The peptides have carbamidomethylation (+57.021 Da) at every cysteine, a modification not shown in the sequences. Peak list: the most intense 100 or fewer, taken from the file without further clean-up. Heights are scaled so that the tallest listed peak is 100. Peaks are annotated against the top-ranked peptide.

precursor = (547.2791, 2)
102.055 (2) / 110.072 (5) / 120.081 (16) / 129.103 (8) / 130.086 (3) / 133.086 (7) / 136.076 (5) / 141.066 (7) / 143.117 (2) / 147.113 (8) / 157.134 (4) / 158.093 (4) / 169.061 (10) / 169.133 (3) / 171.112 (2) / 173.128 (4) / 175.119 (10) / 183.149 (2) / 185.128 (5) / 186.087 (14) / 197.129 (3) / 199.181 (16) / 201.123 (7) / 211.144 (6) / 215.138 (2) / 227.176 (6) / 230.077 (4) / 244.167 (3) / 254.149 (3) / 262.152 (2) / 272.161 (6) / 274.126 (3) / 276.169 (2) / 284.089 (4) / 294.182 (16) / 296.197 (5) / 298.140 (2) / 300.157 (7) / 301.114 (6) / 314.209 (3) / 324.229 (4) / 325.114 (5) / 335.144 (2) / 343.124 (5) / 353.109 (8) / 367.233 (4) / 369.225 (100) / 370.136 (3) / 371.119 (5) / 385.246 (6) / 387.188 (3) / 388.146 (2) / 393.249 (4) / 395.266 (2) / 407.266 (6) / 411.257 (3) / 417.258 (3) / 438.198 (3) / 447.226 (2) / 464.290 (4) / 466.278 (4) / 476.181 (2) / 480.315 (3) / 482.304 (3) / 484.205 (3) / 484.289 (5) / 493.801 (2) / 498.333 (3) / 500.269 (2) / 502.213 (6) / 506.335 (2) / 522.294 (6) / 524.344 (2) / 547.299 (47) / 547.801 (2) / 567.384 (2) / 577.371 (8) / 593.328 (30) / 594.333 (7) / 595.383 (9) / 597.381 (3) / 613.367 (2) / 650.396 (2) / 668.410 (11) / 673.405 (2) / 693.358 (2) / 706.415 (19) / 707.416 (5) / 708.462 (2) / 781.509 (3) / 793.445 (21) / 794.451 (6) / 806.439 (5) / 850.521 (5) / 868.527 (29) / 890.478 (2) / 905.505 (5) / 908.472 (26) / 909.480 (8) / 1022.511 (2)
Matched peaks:
| m/z | ion |
|---|---|
| 147.113 | y1 +K |
| 294.182 | y2 +F |
| 407.266 | y3 +I |
| 522.294 | y4 +D |
| 593.328 | y5 +A |
| 706.415 | y6 +I |
| 793.445 | y7 +S |
| 908.472 | y8 +D |
| 1022.511 | y9 +N |
| 186.087 | b2 +AN |
| 301.114 | b3 +D |
| 388.146 | b4 +S |
| 129.103 | y1-H2O |
| 130.086 | y1-NH3 |
| 276.169 | y2-H2O |
| 169.061 | b2-NH3 |
| 284.089 | b3-NH3 |
| 370.136 | b4-H2O |
| 371.119 | b4-NH3 |
| 484.205 | b5-NH3 |
| 158.093 | a2 |
| 254.149 | internal SIA-H2O |
| 272.161 | internal SIA |
| 300.157 | internal IAD |
| 387.188 | internal DSIA |
| 447.226 | internal ADIF |
| 120.081 | imm. F |
| 594.333 | y5 isotope |
| 707.416 | y6 isotope |
| 794.451 | y7 isotope |
| 909.480 | y8 isotope |
Candidates, best first:
1) ANDSIADIFK (confident)
Chemical formula: C48H76N12O17
Calculated mass: 1092.5451 Da
Precursor error: -1.4 ppm
Explained intensity: 37%
Cleavages seen: 9 of 9
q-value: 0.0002
Protein match: Anaerobic ribonucleoside-triphosphate reductase (VC_A0511, Q9KM77)
Residues: 471-480
Residues whose order the peaks leave open: none

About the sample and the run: The origin of the sample is Vibrio cholerae O1 biovar El Tor str. N16961. Recorded for this sample: strain: N16961; material: membrane fraction; fraction: gel band 10. The digest was prepared with trypsin. Analysis was carried out on Orbitrap Fusion Lumos.